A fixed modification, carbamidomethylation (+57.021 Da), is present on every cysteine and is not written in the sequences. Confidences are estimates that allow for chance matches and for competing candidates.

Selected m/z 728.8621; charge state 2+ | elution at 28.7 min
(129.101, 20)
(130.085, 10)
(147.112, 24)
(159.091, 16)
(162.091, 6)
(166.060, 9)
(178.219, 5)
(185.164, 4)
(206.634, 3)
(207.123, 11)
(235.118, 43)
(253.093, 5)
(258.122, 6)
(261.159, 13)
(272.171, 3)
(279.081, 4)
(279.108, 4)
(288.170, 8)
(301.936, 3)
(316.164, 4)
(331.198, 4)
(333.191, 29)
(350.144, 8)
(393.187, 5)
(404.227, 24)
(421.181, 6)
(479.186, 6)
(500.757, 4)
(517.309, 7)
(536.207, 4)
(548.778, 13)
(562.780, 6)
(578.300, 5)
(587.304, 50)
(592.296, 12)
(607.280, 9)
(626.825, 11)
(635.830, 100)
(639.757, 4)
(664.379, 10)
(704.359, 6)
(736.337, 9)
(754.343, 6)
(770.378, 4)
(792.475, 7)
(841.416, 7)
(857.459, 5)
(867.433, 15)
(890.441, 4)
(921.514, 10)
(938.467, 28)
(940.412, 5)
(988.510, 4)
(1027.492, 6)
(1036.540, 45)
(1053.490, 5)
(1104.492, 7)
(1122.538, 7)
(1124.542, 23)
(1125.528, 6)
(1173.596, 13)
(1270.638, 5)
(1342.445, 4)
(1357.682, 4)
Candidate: ADPHDEKFIAWK, 99%
Calculated monoisotopic mass: 1455.7147 Da
Error: -3.4 ppm
Share of listed intensity explained: 72%
Backbone bonds with an ion: 10 of 11
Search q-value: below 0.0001
Taxon: Flavobacterium johnsoniae
Residues whose order the peaks leave open: A1-D2
Peak annotations: 129.101: y1-H2O+, 130.085: y1-NH3+, 147.112: y1+, 159.091: immonium W, 207.123: int PH-CO, 235.118: int PH, 253.093: int HD, 258.122: int AW, 261.159: int FI, 316.164: y2-NH3+, 333.191: y2+, 350.144: int DPH, 393.187: a4+, 404.227: y3+, 421.181: b4+, 479.186: int PHDE, 517.309: y4+, 536.207: b5+, 578.300: y9-H2O++, 587.304: y9++, 607.280: int PHDEK, 626.825: y10-H2O++, 635.830: y10++, 664.379: y5+, 754.343: int PHDEKF, 792.475: y6+, 921.514: y7+, 940.412: b8+, 1036.540: y8+, 1053.490: b9+, 1124.542: b10+, 1173.596: y9+, 1270.638: y10+

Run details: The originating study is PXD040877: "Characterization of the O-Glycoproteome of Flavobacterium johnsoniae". The sample material stems from Flavobacterium johnsoniae UW101. Digested with trypsin. Spectra from Orbitrap Fusion Lumos.